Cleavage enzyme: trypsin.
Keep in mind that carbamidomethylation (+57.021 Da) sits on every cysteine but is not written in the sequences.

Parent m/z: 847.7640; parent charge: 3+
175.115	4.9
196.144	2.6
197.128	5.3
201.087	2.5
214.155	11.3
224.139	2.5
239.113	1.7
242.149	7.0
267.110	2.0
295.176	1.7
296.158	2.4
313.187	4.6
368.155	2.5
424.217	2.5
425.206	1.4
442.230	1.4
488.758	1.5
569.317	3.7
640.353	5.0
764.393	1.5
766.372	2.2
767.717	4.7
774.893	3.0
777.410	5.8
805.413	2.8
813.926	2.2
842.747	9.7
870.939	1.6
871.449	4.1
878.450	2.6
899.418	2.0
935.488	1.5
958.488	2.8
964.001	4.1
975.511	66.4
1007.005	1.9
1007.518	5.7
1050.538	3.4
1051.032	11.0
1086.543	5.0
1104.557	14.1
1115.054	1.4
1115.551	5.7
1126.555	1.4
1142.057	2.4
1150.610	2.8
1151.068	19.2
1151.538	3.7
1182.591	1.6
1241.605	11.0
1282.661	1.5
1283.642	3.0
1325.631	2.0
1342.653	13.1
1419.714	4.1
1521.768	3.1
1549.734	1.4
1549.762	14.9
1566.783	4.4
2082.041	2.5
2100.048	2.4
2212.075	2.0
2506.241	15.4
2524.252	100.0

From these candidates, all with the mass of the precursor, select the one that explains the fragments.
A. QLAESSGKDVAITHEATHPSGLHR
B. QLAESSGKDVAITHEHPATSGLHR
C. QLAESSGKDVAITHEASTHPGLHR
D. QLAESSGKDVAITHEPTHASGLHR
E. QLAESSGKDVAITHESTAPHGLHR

D

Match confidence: 99%
Ions assigned: 201.087 = AE internal; 214.155 = a2+; 224.139 = b2-H2O+; 239.113 = TH internal; 242.149 = b2+; 267.110 = HE internal; 295.176 = b3-H2O+; 296.158 = b3-NH3+; 313.187 = b3+; 368.155 = THE internal; 424.217 = b4-H2O+; 425.206 = b4-NH3+; 442.230 = b4+; 569.317 = y5+; 640.353 = y6+; 774.893 = b15-H2O++; 777.410 = y7+; 870.939 = y16++; 878.450 = y8+; 899.418 = b9-NH3+; 958.488 = y9-NH3+; 975.511 = y9+; 1007.005 = y19++; 1050.538 = y20++; 1086.543 = b11+; 1104.557 = y10+; 1115.054 = y21++; 1115.551 = b22++; 1142.057 = y22-NH3++; 1182.591 = b12-NH3+; 1241.605 = y11+; 1282.661 = b13-H2O+; 1283.642 = b13-NH3+; 1325.631 = y12-NH3+; 1342.653 = y12+; 1419.714 = b14-H2O+; 1549.762 = b15-NH3+; 1566.783 = b15+; 2082.041 = y20-H2O+; 2100.048 = y20+; 2212.075 = b22-H2O+